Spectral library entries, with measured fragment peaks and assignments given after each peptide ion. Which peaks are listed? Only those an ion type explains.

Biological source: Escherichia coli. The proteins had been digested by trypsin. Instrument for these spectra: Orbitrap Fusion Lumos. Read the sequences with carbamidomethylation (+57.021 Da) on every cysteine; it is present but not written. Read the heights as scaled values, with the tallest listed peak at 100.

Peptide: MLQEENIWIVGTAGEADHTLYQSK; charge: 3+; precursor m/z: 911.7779
159.092 23 Imm-W
185.165 21 int IV-CO
213.160 25 int IV
217.137 100 a2
234.145 25 y2
242.150 13 int LQ
244.093 13 int EN
245.132 26 b2
258.108 19 int QE
272.176 36 int IW-CO
300.171 36 int IW
362.203 14 y3
373.135 16 int EEN
373.190 26 b3
414.214 15 int NIW
486.219 12 int EENI
525.267 22 y4
638.351 15 y5
739.350 31 y14++
739.397 20 y6
788.884 33 y15++
876.457 32 y7
938.466 19 y17++
991.483 16 y8
1062.521 23 y9
1248.585 42 y11
1319.621 26 y12
1420.669 15 y13
1459.683 16 y14-H2O
1477.692 71 y14
1576.759 46 y15
1689.843 19 y16
Probability: 99%

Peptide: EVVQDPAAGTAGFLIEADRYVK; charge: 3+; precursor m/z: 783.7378
169.097 16 int PA
201.123 54 a2
211.108 25 b2-H2O
228.134 34 int VQ
229.118 43 b2
244.093 25 int QD
343.161 24 int VQD
565.346 13 y4
751.409 16 y6
770.411 12 y14++
805.930 24 y15++
841.449 12 y16++
880.452 26 y7
889.974 100 y17++
947.487 26 y18++
993.534 28 y8
1003.007 17 y19-NH3++
1106.619 22 y9
1310.708 33 y11
1381.743 17 y12
1539.813 16 y14
Probability: 99%

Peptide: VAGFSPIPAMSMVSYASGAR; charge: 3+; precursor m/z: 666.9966
169.097 10 int PA
171.113 9 b2
175.119 9 y1
300.137 8 int PAM
303.177 11 y3
387.169 6 int PAMS
390.209 19 y4
444.222 7 b5-H2O
461.246 31 y5
624.310 36 y6
644.376 7 a7
664.310 6 y13++
672.371 27 b7
711.342 100 y7
810.410 59 y8
840.460 13 b9
941.451 18 y9
1028.482 27 y10
1040.521 11 b11-H2O
1058.534 10 b11
1159.523 10 y11
1189.574 9 b12
1327.611 17 y13
Probability: 99%

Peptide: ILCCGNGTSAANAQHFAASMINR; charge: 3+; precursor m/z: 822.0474
175.119 18 y1
199.180 69 a2
227.176 30 b2
321.069 25 int CC
387.206 25 b3
523.765 16 y9++
620.318 31 y5
691.356 41 y6
715.851 19 y13++
716.352 20 y13++ M+1
751.371 28 y14++
762.393 72 y7
794.885 34 y15++
873.920 39 y17++
909.462 100 y8
950.941 17 y19-NH3++
959.452 48 y19++
1030.956 22 y20-NH3++
1039.470 25 y20++
1046.518 89 y9
1110.970 21 y21-NH3++
1174.579 42 y10
1245.616 26 y11
1359.656 31 y12
1430.697 17 y13
1588.763 23 y15
Probability: 99%

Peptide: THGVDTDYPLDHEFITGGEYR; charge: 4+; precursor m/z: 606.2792
239.114 39 b2
296.136 10 b3
338.183 32 y2
341.662 11 y6++
395.204 12 b4
510.231 14 b5
524.247 21 y4
581.268 92 y5
592.272 19 int PLDHE
662.302 10 y11++
682.315 88 y6
708.294 9 b7-H2O
726.305 100 b7
739.341 21 int PLDHEF
740.820 39 b13++
758.365 11 y13-H2O++
767.371 80 y13++
795.400 19 y7
814.356 28 b14++
814.857 30 b14++ M+1
889.369 26 b8
942.467 24 y8
1071.510 15 y9
Probability: 99%